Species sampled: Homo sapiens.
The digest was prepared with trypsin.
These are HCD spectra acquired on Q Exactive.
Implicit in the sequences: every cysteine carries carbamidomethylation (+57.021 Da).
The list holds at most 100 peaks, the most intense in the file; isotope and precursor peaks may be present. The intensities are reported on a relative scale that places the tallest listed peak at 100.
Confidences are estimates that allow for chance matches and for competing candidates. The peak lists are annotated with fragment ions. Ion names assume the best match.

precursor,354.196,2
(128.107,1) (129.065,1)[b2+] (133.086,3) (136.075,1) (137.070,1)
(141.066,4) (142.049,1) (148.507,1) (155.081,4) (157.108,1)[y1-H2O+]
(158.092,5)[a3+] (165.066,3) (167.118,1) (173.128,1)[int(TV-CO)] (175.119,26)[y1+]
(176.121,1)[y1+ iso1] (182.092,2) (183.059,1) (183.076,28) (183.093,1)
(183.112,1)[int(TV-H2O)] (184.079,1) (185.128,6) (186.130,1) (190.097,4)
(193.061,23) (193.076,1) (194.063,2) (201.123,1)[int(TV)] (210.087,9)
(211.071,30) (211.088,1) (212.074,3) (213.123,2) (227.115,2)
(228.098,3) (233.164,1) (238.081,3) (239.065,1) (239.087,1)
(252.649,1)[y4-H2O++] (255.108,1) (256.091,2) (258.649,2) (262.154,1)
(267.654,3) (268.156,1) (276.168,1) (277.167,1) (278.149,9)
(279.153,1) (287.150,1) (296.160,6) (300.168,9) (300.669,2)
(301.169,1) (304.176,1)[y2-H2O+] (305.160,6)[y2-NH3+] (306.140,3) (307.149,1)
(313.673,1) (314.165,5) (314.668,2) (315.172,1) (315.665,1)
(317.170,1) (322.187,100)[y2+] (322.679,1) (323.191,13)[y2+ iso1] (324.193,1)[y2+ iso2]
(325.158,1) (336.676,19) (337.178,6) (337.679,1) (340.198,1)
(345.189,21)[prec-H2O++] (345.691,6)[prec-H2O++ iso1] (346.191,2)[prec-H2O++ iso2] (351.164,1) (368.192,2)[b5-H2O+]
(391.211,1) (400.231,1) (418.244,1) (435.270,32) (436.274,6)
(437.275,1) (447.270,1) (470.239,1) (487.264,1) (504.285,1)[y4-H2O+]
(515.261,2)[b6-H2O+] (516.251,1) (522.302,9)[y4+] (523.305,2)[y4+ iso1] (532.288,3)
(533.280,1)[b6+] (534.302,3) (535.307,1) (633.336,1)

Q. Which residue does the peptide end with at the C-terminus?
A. That is arginine (R).

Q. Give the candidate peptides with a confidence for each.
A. {"AGGTVFR": "fairly confident, 90%"}

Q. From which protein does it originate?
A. ADAMTS-like protein 4 (ADAMTSL4, Q6UY14), residues 550 to 556.

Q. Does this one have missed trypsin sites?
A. No missed cleavages.

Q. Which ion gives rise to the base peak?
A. m/z 322.187, ion y2+, the last 2 residues (FR), charge 1+.

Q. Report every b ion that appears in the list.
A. b2 and b6.